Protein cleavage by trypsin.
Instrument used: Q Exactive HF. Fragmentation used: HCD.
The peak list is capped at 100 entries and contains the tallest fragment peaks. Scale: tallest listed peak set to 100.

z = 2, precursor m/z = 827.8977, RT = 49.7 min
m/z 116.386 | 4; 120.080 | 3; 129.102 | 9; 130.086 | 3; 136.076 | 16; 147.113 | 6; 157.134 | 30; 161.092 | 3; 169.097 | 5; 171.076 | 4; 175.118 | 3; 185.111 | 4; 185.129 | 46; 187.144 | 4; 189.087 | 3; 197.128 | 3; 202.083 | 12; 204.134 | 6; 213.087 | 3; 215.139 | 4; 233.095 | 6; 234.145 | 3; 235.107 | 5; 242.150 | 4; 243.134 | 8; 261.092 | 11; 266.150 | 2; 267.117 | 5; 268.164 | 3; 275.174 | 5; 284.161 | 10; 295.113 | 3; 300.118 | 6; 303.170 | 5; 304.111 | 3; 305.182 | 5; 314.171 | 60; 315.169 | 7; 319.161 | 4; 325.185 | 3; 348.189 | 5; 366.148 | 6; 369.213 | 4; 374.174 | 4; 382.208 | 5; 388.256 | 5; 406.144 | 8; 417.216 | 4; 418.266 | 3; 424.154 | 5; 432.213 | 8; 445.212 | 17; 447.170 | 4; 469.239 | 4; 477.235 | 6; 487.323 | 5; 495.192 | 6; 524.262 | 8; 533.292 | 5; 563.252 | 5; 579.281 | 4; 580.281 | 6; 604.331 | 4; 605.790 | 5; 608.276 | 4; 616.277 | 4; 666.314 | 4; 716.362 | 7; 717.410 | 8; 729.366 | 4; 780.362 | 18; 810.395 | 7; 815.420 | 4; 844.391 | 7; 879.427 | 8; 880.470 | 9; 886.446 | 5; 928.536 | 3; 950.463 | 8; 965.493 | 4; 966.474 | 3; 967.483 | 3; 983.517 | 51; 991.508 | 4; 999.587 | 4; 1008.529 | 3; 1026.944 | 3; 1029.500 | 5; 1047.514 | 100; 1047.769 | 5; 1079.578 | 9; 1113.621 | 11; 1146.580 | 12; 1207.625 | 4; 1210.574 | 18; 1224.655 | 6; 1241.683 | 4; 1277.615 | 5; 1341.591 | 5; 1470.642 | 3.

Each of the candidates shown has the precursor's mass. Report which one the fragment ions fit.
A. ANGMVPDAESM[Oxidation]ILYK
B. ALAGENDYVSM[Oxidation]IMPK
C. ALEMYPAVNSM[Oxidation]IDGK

Answer: C, ALEMYPAVNSM[Oxidation]IDGK. Match counts for b and y ions: 1 for A, 3 for B and 16 for C.

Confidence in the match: 0.99
Interpreted peaks:
ion	m/z
y1-H2O+	129.102
y1-NH3+	130.086
imm. Y	136.076
y1+	147.113
a2+	157.134
int(PA)	169.097
b2+	185.129
int(NS)	202.083
y2+	204.134
int(LE-CO)	215.139
int(EM-CO)	233.095
int(LE)	243.134
int(EM)	261.092
int(MY-CO)	267.117
int(PAV)	268.164
int(MY)	295.113
b3+	314.171
y3+	319.161
int(LEM)	374.174
int(PAVN)	382.208
int(EMY-H2O)	406.144
a4+	417.216
int(EMY)	424.154
b4+	445.212
int(PAVNS)	469.239
y10++	524.262
y5+	579.281
a5+	580.281
y11++	605.790
b5+	608.276
int(PAVNSM[Oxidation])	616.277
y6+	666.314
y7-CH4SO+	716.362
y7+	780.362
y8+	879.427
y9+	950.463
y10-CH4SO+	983.517
y10-H2O+	1029.500
y10+	1047.514
y11-CH4SO+	1146.580
y11+	1210.574
y12-CH4SO+	1277.615